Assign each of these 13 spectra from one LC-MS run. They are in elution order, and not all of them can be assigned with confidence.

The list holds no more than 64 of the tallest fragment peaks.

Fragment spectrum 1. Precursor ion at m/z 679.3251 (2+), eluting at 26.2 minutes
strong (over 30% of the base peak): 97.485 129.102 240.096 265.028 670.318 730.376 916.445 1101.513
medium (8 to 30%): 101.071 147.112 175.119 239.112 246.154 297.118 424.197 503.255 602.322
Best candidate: QQGQGEQVQEAR (firm, 99%)
Precursor mass error: -1.9 ppm
Matched intensity: 75%
Neutral mass: 1356.636 Da
Order not fixed by the main ion series: G3-Q4, G5-E6, Q9-E10
Labelled peaks:
m/z 175.119: y1
m/z 246.154: y2
m/z 503.255: y4
m/z 602.322: y5
m/z 730.376: y6
m/z 916.445: y8
m/z 1101.513: y10
m/z 239.112: b2-H2O
m/z 240.096: b2-NH3
m/z 297.118: b3-NH3
m/z 424.197: b4-H2O
m/z 101.071: a1
m/z 670.318: p-H2O++

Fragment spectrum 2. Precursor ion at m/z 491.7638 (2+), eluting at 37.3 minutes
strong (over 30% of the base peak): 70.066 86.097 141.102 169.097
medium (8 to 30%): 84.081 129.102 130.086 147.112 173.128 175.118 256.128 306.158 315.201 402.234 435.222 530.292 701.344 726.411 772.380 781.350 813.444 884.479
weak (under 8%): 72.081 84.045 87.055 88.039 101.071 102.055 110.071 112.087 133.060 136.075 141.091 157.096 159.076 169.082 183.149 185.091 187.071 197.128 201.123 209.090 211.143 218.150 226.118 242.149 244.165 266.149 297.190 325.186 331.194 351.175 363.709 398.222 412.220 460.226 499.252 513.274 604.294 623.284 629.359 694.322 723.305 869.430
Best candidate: LPAPSEGSPK (firm, 99%)
Precursor mass error: -0.1 ppm
Matched intensity: 44%
Neutral mass: 981.513 Da
Order not fixed by the main ion series: S5-G7
Labelled peaks:
m/z 147.112: y1
m/z 244.165: y2
m/z 331.194: y3
m/z 604.294: y6
m/z 701.344: y7
m/z 351.175: y7++
m/z 772.380: y8
m/z 869.430: y9
m/z 435.222: y9++
m/z 211.143: b2
m/z 129.102: y1-H2O
m/z 130.086: y1-NH3
m/z 499.252: y5-H2O
m/z 183.149: a2
m/z 256.128: int. APS
m/z 266.149: int. PAP
m/z 70.066: imm(P)
m/z 84.045: imm(E-H2O)
m/z 84.081: imm(K-NH3)
m/z 86.097: imm(L/I)
m/z 102.055: imm(E)

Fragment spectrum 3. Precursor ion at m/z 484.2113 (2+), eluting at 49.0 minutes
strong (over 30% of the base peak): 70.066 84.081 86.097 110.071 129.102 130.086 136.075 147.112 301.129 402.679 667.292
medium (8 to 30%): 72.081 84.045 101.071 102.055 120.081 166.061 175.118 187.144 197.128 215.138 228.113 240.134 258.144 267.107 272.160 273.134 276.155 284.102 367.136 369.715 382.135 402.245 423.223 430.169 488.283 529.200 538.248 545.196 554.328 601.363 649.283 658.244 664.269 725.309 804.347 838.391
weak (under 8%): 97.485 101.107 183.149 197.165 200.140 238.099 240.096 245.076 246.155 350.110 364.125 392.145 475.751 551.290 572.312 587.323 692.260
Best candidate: YHEDFEK (firm, 99%)
Precursor mass error: -0.3 ppm
Matched intensity: 65%
Neutral mass: 966.408 Da
Order not fixed by the main ion series: none
Labelled peaks:
m/z 147.112: y1
m/z 276.155: y2
m/z 423.223: y3
m/z 538.248: y4
m/z 667.292: y5
m/z 804.347: y6
m/z 402.679: y6++
m/z 301.129: b2
m/z 430.169: b3
m/z 545.196: b4
m/z 692.260: b5
m/z 129.102: y1-H2O
m/z 130.086: y1-NH3
m/z 258.144: y2-H2O
m/z 649.283: y5-H2O
m/z 273.134: a2
m/z 664.269: a5
m/z 245.076: int. ED
m/z 267.107: int. HE
m/z 364.125: int. HED-H2O
m/z 382.135: int. HED
m/z 392.145: int. EDF
m/z 529.200: int. HEDF
m/z 84.045: imm(E-H2O)
m/z 84.081: imm(K-NH3)
m/z 101.107: imm(K)
m/z 102.055: imm(E)
m/z 110.071: imm(H)
m/z 120.081: imm(F)
m/z 136.075: imm(Y)

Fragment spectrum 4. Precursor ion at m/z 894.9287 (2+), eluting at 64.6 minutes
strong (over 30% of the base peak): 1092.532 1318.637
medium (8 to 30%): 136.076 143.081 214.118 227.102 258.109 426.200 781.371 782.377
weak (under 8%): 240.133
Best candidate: AAAAGEPEPAAASSSFQAR (good, 90%)
Precursor mass error: -0.6 ppm
Matched intensity: 88%
From protein: Multiple C2 and transmembrane domain-containing protein 1 (MCTP1, F6PR89)
Taxon: Macaca mulatta
Neutral mass: 1787.843 Da
Order not fixed by the main ion series: A4-E6, P7-E8, P9-A12, S13-R19
Labelled peaks:
m/z 782.377: y7
m/z 1092.532: y11
m/z 1318.637: y13
m/z 143.081: b2
m/z 214.118: b3
m/z 227.102: int. EP
m/z 240.133: int. PAA
m/z 258.109: int. AGE

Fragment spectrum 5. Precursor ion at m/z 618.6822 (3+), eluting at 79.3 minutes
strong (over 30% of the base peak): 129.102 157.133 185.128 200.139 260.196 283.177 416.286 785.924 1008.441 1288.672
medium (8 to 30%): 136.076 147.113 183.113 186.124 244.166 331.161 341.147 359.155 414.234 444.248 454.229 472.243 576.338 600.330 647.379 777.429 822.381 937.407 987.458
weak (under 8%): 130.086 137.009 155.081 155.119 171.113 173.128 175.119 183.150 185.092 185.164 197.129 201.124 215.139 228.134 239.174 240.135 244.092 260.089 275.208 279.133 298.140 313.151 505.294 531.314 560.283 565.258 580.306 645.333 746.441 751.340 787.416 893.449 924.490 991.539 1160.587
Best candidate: ALVPGKPAESSAVAATEKK (firm, 99%)
Precursor mass error: -0.6 ppm
Matched intensity: 46%
From protein: NADH dehydrogenase [ubiquinone] 1 alpha subcomplex subunit 7 (EGK_10039, A0A8J8XV89)
Taxon: Macaca mulatta
Neutral mass: 1853.025 Da
Order not fixed by the main ion series: A1-L2, P4-K6, P7-E9, S10-A12, T16-E17
Labelled peaks:
m/z 147.113: y1
m/z 275.208: y2
m/z 505.294: y4
m/z 576.338: y5
m/z 647.379: y6
m/z 746.441: y7
m/z 991.539: y10
m/z 1288.672: y13
m/z 785.924: y16++
m/z 185.128: b2
m/z 129.102: y1-H2O
m/z 130.086: y1-NH3
m/z 444.248: y9-NH3++
m/z 157.133: a2
m/z 283.177: int. PGK
m/z 298.140: int. PAE
m/z 580.306: int. PGKPAE

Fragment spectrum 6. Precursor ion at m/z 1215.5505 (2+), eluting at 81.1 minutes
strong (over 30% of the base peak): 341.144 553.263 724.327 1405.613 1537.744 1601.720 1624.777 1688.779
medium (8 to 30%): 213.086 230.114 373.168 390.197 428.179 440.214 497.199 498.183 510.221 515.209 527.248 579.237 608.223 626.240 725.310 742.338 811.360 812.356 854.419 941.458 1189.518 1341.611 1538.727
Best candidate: QSSPDQVSPVSEM(+15.99)TSTSLYQDK (good, 90%)
Precursor mass error: -1.6 ppm
Matched intensity: 93%
Neutral mass: 2429.086 Da
Order not fixed by the main ion series: Q1-D5, Q6-V7, P9-V10, S11-E12, M13-T14, T16-L18, Q20-K22
Labelled peaks:
m/z 390.197: y3
m/z 553.263: y4
m/z 854.419: y7
m/z 941.458: y8
m/z 1189.518: y10
m/z 1405.613: y12
m/z 1601.720: y14
m/z 1688.779: y15
m/z 515.209: b5
m/z 742.338: b7
m/z 373.168: y3-NH3
m/z 1341.611: y12-CH4SO
m/z 1537.744: y14-CH4SO
m/z 1624.777: y15-CH4SO
m/z 497.199: b5-H2O
m/z 498.183: b5-NH3
m/z 626.240: b6-NH3
m/z 724.327: b7-H2O
m/z 725.310: b7-NH3
m/z 811.360: b8-H2O
m/z 812.356: b8-NH3
m/z 213.086: int. PD
m/z 341.144: int. PDQ
m/z 428.179: int. SPDQ
m/z 440.214: int. PDQV
m/z 527.248: int. PDQVS

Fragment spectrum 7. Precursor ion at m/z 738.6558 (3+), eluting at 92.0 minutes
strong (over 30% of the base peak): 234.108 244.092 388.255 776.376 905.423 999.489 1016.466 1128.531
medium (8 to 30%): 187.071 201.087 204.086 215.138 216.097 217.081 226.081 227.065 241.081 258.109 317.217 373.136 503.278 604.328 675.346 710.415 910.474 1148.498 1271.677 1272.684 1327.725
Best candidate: DQEGYTMLQDQEGDTDAGLK (good, 90%)
Precursor mass error: +1.2 ppm
Matched intensity: 59%
Neutral mass: 2212.946 Da
Order not fixed by the main ion series: D1-Q2, G4-Q9, D10-Q11, G13-D14, G18-K20
Labelled peaks:
m/z 317.217: y3
m/z 388.255: y4
m/z 503.278: y5
m/z 604.328: y6
m/z 776.376: y8
m/z 905.423: y9
m/z 1148.498: y11
m/z 244.092: b2
m/z 373.136: b3
m/z 1016.466: y10-NH3
m/z 226.081: b2-H2O
m/z 227.065: b2-NH3
m/z 216.097: a2
m/z 187.071: int. EG
m/z 217.081: int. DT
m/z 258.109: int. QE

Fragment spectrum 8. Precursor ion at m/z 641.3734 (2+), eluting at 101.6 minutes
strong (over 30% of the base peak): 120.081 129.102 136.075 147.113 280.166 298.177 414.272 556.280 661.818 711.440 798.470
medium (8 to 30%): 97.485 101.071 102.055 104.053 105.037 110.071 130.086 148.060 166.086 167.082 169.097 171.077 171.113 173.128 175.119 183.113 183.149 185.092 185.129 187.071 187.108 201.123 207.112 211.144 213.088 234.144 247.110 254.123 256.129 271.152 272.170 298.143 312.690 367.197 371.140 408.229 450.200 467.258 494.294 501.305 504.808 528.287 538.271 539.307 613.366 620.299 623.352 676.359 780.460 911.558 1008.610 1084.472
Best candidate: VSSPLSPLSPGIK (firm, 99%)
Precursor mass error: -1.4 ppm
Matched intensity: 43%
Neutral mass: 1280.732 Da
Order not fixed by the main ion series: V1-S2, P7-L8, P10-I12
Labelled peaks:
m/z 147.113: y1
m/z 414.272: y4
m/z 501.305: y5
m/z 711.440: y7
m/z 798.470: y8
m/z 911.558: y9
m/z 1008.610: y10
m/z 504.808: y10++
m/z 187.108: b2
m/z 129.102: y1-H2O
m/z 130.086: y1-NH3
m/z 780.460: y8-H2O
m/z 169.097: b2-H2O
m/z 256.129: b3-H2O
m/z 280.166: int. SPL-H2O
m/z 298.177: int. SPL

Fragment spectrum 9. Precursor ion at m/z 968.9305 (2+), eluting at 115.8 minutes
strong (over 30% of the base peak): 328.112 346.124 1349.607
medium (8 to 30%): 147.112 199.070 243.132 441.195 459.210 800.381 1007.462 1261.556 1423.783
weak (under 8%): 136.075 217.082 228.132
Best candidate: ESELEPMNGEIMDDSLK (good, 90%)
Precursor mass error: +1.2 ppm
Matched intensity: 86%
From protein: Family with sequence similarity 169 member A (FAM169A, G7MUR4)
Taxon: Macaca mulatta
Neutral mass: 1935.846 Da
Order not fixed by the main ion series: E1-S2, P6-N8, G9-L16
Labelled peaks:
m/z 147.112: y1
m/z 1007.462: y9
m/z 1349.607: y12
m/z 217.082: b2
m/z 346.124: b3
m/z 459.210: b4
m/z 199.070: b2-H2O
m/z 328.112: b3-H2O
m/z 441.195: b4-H2O
m/z 243.132: int. EL

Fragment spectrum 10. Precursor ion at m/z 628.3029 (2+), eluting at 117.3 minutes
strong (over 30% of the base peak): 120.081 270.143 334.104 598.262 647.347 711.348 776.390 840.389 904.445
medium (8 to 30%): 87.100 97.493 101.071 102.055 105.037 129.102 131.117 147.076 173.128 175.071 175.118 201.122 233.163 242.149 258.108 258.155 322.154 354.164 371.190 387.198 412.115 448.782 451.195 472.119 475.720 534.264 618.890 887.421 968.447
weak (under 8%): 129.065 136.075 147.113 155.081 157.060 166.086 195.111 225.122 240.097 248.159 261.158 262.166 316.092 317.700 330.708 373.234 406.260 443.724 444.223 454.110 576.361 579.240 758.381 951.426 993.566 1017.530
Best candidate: SSIQELFEM(+15.99)R (firm, 99%)
Precursor mass error: -0.2 ppm
Matched intensity: 56%
Neutral mass: 1254.591 Da
Order not fixed by the main ion series: none
Labelled peaks:
m/z 175.118: y1
m/z 322.154: y2
m/z 451.195: y3
m/z 598.262: y4
m/z 711.348: y5
m/z 840.389: y6
m/z 968.447: y7
m/z 175.071: b2
m/z 258.155: y2-CH4SO
m/z 387.198: y3-CH4SO
m/z 534.264: y4-CH4SO
m/z 647.347: y5-CH4SO
m/z 776.390: y6-CH4SO
m/z 904.445: y7-CH4SO
m/z 951.426: y7-NH3
m/z 475.720: y7-H2O++
m/z 1017.530: y8-CH4SO
m/z 157.060: b2-H2O
m/z 270.143: b3-H2O
m/z 147.076: a2
m/z 371.190: int. IQE
m/z 101.071: imm(Q)
m/z 102.055: imm(E)
m/z 120.081: imm(F)

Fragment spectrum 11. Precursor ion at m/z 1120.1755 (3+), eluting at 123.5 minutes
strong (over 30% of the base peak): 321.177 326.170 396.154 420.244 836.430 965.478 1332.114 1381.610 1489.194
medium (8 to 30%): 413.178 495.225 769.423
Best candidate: WPEVSPEDTQSLSLSEES(+79.97)PSKETSLDVSSK (speculative, 25%); or WPEVS(+79.97)PEDTQSLSLSEESPSKETSLDVSSK (speculative, 10%); or WPEVSPEDTQSLSLS(+79.97)EESPSKETSLDVSSK (speculative, 5%); or WPEVSPEDTQSLS(+79.97)LSEESPSKETSLDVSSK (speculative, 5%)
The peaks do not settle the modification site.
Neutral mass: 3357.505 Da
Labelled peaks for the leading candidate:
m/z 321.177: y3
m/z 420.244: y4
m/z 836.430: y8
m/z 965.478: y9
m/z 1332.114: y24++
m/z 413.178: b3
m/z 1489.194: y28-H3PO4++
m/z 326.170: int. PEV

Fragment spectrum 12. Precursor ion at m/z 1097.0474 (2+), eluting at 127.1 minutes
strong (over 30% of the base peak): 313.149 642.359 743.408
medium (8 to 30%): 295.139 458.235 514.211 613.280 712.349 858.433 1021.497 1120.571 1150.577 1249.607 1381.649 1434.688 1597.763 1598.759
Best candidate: GLLPSQYGQEVYDTPPMAVK (good, 90%)
Precursor mass error: -1.0 ppm
Matched intensity: 78%
Neutral mass: 2192.080 Da
Order not fixed by the main ion series: G1-Q6, G8-Q9, P15-K20
Labelled peaks:
m/z 642.359: y6
m/z 743.408: y7
m/z 858.433: y8
m/z 1021.497: y9
m/z 1120.571: y10
m/z 1249.607: y11
m/z 1434.688: y13
m/z 1597.763: y14
m/z 295.139: int. PSQ-H2O
m/z 313.149: int. PSQ
m/z 1598.759: y14 isotope

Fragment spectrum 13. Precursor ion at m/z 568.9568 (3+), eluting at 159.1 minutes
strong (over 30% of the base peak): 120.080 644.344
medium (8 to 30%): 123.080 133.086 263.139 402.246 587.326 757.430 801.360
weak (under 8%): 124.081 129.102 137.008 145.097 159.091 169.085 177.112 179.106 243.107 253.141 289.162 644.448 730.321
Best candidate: TAADELEAFLGGGALGGR (good, 90%)
Precursor mass error: +0.4 ppm
Matched intensity: 69%
Neutral mass: 1703.849 Da
Order not fixed by the main ion series: T1-E7, G12-A14, G16-R18
Labelled peaks:
m/z 289.162: y3
m/z 402.246: y4
m/z 587.326: y7
m/z 644.344: y8
m/z 757.430: y9
m/z 730.321: b7
m/z 801.360: b8
m/z 145.097: a2
m/z 243.107: int. GGGA
m/z 120.080: imm(F)

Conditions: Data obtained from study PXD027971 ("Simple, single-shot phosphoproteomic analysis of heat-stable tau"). The study covers Macaca mulatta and Rattus norvegicus. The sample: material: dorsolateral prefrontal cortex; time: 19.5 years of age; age group: aged, low tau phosphorylation; extract: heat-stable fraction, total lysate (unenriched). The proteins had been digested by trypsin. The mass spectrometer was Q Exactive.